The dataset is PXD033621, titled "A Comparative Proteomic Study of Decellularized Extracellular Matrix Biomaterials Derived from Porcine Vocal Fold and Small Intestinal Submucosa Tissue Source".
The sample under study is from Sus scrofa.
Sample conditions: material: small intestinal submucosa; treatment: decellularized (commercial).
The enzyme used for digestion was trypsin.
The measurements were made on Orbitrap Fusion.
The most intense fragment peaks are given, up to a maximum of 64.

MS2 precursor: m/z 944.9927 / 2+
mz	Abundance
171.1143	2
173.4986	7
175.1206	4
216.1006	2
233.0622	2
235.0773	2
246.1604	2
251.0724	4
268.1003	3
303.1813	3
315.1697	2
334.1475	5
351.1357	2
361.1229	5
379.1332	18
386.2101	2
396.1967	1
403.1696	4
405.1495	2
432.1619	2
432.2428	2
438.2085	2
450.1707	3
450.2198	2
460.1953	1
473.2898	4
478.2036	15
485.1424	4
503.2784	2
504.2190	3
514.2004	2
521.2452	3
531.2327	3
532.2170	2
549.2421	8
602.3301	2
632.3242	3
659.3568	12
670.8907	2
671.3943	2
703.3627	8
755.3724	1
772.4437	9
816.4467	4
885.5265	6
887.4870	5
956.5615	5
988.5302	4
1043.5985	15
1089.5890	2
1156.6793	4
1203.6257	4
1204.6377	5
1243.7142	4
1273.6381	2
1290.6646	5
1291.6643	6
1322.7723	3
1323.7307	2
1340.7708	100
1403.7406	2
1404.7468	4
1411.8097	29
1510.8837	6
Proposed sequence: M[Dioxidation]SQVAPSLSALIGEAVGAR [very likely, 90%]
PTMs: dioxidation on M1
Formula: C79H137N23O28S
Monoisotopic mass: 1887.9724 Da
Share of listed intensity explained: 74%
Bond coverage: 16 of 18
From protein: Nucleolar protein 56 (NOP56, A0A8D1UG99)
Protein's organism: Sus scrofa
Order taken from the database: M1-S2, A15-V16
Peaks accounted for: 171.11 (int. VA); 175.12 (y1); 216.10 (int. SQ); 233.06 (b2-H2O); 246.16 (y2); 251.07 (b2); 303.18 (y3); 315.17 (int. SQV); 351.14 (a3); 361.12 (b3-H2O); 379.13 (b3); 386.21 (int. SQVA); 460.20 (b4-H2O); 473.29 (y5); 478.20 (b4); 521.25 (a5); 531.23 (b5-H2O); 532.22 (b5-NH3); 549.24 (b5); 602.33 (y6); 659.36 (y7); 670.89 (y14²⁺); 671.39 (y14²⁺ M+1); 772.44 (y8); 885.53 (y9); 956.56 (y10); 1043.60 (y11); 1156.68 (y12); 1243.71 (y13); 1322.77 (y14-H2O); 1323.73 (y14-NH3); 1340.77 (y14); 1411.81 (y15); 1510.88 (y16)